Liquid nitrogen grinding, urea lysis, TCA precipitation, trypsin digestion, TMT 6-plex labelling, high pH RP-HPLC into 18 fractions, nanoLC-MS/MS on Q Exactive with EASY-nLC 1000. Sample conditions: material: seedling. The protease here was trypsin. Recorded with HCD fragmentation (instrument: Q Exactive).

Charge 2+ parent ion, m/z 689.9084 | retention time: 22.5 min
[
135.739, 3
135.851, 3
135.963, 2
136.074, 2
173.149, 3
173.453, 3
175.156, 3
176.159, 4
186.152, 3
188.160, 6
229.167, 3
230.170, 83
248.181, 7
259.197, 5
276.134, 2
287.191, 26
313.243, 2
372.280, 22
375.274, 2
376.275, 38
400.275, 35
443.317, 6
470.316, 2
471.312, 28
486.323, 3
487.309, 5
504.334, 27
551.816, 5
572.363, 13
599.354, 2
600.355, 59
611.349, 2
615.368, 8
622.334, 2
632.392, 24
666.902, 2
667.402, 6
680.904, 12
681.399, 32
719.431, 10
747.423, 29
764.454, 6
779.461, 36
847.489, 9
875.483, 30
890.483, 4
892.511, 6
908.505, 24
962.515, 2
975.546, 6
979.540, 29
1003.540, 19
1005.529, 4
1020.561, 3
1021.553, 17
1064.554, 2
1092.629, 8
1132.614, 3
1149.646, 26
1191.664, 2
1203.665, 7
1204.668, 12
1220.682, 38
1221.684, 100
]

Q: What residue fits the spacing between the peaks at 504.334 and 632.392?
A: The observed gap, 128.058, agrees with the residue mass of glutamine (Q), 128.059.

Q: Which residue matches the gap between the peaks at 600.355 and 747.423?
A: The residue mass of phenylalanine (F) is 147.068, which matches the gap of 147.068.

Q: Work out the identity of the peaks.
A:
ion	m/z
whole tag	230.170
a1	259.197
int(FQ)	276.134
b1	287.191
a2	372.280
y1	376.275
b2	400.275
a3	443.317
b3	471.312
y2-18	486.323
y2-17	487.309
y2	504.334
a4	572.363
b4	600.355
y3-17	615.368
y3	632.392
p-18^2	680.904
p-17^2	681.399
a5	719.431
b5	747.423
y4	779.461
a6	847.489
b6	875.483
y5	908.505
y6-17	962.515
a7	975.546
y6	979.540
b7	1003.540
y7	1092.629

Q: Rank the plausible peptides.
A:
#1 [TMT6plex]-GLAEFQQK[TMT6plex] (99%)